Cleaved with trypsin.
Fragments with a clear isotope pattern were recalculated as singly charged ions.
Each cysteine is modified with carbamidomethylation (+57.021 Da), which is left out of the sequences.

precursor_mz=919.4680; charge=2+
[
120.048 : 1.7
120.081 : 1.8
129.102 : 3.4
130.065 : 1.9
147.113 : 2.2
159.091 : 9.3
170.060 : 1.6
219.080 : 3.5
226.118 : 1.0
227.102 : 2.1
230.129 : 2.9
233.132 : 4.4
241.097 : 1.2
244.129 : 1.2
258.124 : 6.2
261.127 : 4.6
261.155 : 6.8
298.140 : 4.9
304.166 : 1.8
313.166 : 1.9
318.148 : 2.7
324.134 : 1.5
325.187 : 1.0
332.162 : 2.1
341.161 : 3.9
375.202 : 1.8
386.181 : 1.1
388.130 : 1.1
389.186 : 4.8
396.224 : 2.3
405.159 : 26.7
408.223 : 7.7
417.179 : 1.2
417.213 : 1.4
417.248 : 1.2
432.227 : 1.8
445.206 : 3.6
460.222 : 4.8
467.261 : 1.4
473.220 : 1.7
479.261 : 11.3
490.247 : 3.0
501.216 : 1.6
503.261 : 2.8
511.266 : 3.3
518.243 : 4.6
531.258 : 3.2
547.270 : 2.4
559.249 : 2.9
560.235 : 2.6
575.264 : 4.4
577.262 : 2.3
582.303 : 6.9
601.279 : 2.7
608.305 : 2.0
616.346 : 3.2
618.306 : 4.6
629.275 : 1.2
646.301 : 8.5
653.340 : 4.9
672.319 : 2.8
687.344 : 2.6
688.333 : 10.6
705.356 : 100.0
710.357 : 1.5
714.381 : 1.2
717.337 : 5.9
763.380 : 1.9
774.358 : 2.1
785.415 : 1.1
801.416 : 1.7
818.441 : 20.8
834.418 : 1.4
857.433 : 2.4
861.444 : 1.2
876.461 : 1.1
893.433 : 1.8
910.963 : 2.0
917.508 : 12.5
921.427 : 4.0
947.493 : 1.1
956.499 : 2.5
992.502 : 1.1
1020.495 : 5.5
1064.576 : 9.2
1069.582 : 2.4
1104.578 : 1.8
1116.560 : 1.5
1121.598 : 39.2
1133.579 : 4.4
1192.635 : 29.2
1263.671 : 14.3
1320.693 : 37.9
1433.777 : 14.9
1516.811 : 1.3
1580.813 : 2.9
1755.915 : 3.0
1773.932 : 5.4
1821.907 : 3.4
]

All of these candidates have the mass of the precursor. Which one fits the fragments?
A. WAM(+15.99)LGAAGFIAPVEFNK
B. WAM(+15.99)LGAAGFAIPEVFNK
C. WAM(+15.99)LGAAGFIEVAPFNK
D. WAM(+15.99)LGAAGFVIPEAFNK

Best fit: D
The number of matched b and y ions is 19 for A, 19 for B, 19 for C and 25 for D.

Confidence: 99%
Peaks accounted for: {"imm F": 120.081, "y1-H2O+": 129.102, "y1+": 147.113, "imm W": 159.091, "AM(+15.99) internal": 219.080, "PE internal": 227.102, "a2+": 230.129, "M(+15.99)L-CO internal": 233.132, "y2-NH3+": 244.129, "b2+": 258.124, "M(+15.99)L internal": 261.127, "y2+": 261.155, "PEA internal": 298.140, "GFV internal": 304.166, "M(+15.99)LG internal": 318.148, "AM(+15.99)L internal": 332.162, "b3-CH4SO+": 341.161, "AGFV internal": 375.202, "AM(+15.99)LG internal": 389.186, "b3+": 405.159, "y3+": 408.223, "GFVI internal": 417.248, "PEAF internal": 445.206, "y4+": 479.261, "a4+": 490.247, "b5-CH4SO+": 511.266, "b4+": 518.243, "a5+": 547.270, "PEAFN internal": 559.249, "b5+": 575.264, "b6-CH4SO+": 582.303, "y5+": 608.305, "a6+": 618.306, "b6+": 646.301, "b7-CH4SO+": 653.340, "y6-H2O+": 687.344, "y6-NH3+": 688.333, "y6+": 705.356, "b8-CH4SO+": 710.357, "b7+": 717.337, "b8+": 774.358, "y7-NH3+": 801.416, "y7+": 818.441, "b9-CH4SO+": 857.433, "a9+": 893.433, "y8+": 917.508, "b9+": 921.427, "b10-CH4SO+": 956.499, "a10+": 992.502, "b10+": 1020.495, "y9+": 1064.576, "b11-CH4SO+": 1069.582, "y10-NH3+": 1104.578, "y10+": 1121.598, "b11+": 1133.579, "y11+": 1192.635, "y12+": 1263.671, "y13+": 1320.693, "y14+": 1433.777, "y15-CH4SO+": 1516.811, "y15+": 1580.813}